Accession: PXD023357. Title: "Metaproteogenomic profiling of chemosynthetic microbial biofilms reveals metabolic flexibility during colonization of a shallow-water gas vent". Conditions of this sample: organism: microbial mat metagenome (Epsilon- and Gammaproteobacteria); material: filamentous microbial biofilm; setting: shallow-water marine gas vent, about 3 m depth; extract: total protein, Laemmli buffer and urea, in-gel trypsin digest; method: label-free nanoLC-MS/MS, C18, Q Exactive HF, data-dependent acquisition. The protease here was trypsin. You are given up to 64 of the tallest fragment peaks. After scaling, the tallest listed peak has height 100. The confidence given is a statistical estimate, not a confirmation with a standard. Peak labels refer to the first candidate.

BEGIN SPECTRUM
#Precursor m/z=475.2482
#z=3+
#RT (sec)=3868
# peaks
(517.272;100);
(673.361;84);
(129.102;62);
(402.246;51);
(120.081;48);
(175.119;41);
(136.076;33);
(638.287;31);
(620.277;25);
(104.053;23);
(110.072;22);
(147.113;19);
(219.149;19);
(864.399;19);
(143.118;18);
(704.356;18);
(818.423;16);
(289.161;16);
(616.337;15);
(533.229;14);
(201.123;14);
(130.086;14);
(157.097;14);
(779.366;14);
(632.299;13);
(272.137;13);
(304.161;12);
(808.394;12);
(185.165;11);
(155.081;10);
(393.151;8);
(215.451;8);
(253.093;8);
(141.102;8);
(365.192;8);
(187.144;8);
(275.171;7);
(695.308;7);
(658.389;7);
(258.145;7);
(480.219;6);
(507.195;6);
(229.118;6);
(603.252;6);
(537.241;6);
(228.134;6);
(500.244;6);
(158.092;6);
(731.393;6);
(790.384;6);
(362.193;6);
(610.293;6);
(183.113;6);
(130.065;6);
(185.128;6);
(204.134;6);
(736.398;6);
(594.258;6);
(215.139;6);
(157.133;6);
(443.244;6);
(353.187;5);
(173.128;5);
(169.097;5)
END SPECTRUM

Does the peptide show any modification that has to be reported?
No, none to report.

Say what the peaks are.
175.12 [y1 +R], 289.16 [y2 +N], 402.25 [y3 +L], 517.27 [y4 +D], 616.34 [y5 +V], 673.36 [y6 +G], 228.13 [b2 +IN], 365.19 [b3 +H], 480.22 [b4 +D], 537.24 [b5 +G], 638.29 [b6 +T], 808.39 [b8 +IG], 158.09 [y1-NH3], 272.14 [y2-NH3], 500.24 [y4-NH3], 620.28 [b6-H2O], 790.38 [b8-H2O], 610.29 [a6], 129.10 [int. GV-CO], 157.10 [int. GV], 187.14 [int. TI-CO], 201.12 [int. DL-CO], 215.14 [int. TI], 229.12 [int. DL], 253.09 [int. HD], 110.07 [H immonium]

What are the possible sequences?
INHDGTIGVDLNR (prob. 99%)

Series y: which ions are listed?
y1, y2, y3, y4, y5 and y6.